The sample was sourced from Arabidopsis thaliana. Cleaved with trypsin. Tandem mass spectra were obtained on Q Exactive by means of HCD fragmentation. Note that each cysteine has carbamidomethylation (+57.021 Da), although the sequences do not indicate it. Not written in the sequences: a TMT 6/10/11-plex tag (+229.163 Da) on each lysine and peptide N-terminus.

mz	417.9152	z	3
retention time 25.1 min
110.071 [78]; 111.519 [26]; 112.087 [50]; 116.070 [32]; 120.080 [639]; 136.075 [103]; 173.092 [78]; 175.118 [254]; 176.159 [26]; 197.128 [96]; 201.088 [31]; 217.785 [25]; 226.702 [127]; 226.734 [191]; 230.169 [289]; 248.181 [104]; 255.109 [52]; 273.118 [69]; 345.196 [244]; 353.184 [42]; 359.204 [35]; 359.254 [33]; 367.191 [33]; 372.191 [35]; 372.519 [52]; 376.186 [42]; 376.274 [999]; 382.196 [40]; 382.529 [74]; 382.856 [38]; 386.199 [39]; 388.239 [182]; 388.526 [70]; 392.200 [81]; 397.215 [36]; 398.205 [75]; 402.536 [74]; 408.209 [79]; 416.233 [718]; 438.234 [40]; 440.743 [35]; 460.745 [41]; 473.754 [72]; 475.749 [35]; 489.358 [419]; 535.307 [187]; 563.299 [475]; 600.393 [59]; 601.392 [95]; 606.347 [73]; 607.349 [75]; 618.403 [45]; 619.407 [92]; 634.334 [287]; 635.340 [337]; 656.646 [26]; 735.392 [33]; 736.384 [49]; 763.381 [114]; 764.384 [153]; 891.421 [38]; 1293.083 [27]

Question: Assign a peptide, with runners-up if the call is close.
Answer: DAFAELK
How sure: 99%

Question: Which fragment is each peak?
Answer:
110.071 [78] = ?; 111.519 [26] = ?; 112.087 [50] = ?; 116.070 [32] = ?; 120.080 [639] = imm F; 136.075 [103] = ?; 173.092 [78] = int. AE-CO; 175.118 [254] = ?; 176.159 [26] = ?; 197.128 [96] = ?; 201.088 [31] = int. AE; 217.785 [25] = ?; 226.702 [127] = ?; 226.734 [191] = ?; 230.169 [289] = intact tag; 248.181 [104] = ?; 255.109 [52] = ?; 273.118 [69] = ?; 345.196 [244] = b1; 353.184 [42] = ?; 359.204 [35] = ?; 359.254 [33] = ?; 367.191 [33] = ?; 372.191 [35] = ?; 372.519 [52] = ?; 376.186 [42] = ?; 376.274 [999] = y1; 382.196 [40] = ?; 382.529 [74] = ?; 382.856 [38] = ?; 386.199 [39] = ?; 388.239 [182] = a2; 388.526 [70] = ?; 392.200 [81] = ?; 397.215 [36] = ?; 398.205 [75] = ?; 402.536 [74] = ?; 408.209 [79] = ?; 416.233 [718] = b2; 438.234 [40] = ?; 440.743 [35] = ?; 460.745 [41] = ?; 473.754 [72] = ?; 475.749 [35] = ?; 489.358 [419] = y2; 535.307 [187] = a3; 563.299 [475] = b3; 600.393 [59] = y3-H2O; 601.392 [95] = ?; 606.347 [73] = a4; 607.349 [75] = ?; 618.403 [45] = y3; 619.407 [92] = ?; 634.334 [287] = b4; 635.340 [337] = ?; 656.646 [26] = ?; 735.392 [33] = a5; 736.384 [49] = ?; 763.381 [114] = b5; 764.384 [153] = ?; 891.421 [38] = ?; 1293.083 [27] = ?